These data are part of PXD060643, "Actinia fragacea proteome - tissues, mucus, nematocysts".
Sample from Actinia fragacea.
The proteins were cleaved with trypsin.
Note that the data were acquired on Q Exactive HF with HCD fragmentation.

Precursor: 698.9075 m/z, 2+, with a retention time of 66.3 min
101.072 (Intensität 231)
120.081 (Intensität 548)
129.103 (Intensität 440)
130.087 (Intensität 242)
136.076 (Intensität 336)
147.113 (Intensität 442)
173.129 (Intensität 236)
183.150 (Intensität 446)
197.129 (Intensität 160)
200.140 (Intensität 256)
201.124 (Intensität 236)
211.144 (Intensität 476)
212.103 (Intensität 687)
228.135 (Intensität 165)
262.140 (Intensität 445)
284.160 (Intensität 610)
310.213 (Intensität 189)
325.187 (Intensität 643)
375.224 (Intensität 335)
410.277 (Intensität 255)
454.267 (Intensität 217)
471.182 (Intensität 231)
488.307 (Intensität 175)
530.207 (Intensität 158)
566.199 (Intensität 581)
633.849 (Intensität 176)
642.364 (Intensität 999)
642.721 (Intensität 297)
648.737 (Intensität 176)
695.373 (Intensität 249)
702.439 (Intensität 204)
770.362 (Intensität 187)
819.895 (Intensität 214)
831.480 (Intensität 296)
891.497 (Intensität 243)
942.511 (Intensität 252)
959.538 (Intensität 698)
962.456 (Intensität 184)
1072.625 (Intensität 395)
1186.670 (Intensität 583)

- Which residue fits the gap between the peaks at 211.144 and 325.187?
  The interval measures 114.043 and matches asparagine (N), residue mass 114.043.

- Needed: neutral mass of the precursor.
  It comes to 1395.800 Da, via (m/z − 1.00728) × 2.

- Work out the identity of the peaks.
  147.113: y1, 262.140: y2, 375.224: y3, 488.307: y4, 702.439: y6, 831.480: y7, 959.538: y8, 1072.625: y9, 1186.670: y10, 642.364: y11(2+), 211.144: b2, 325.187: b3, 695.373: b6, 129.103: y1-18, 130.087: y1-17, 942.511: y8-17, 633.849: y11-17(2+), 891.497: b8-18, 183.150: a2, 200.140: int(NI-28), 212.103: int(PN), 228.135: int(NI), 101.072: Q immonium

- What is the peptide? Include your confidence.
  1. LPNIQELTILDK (very high)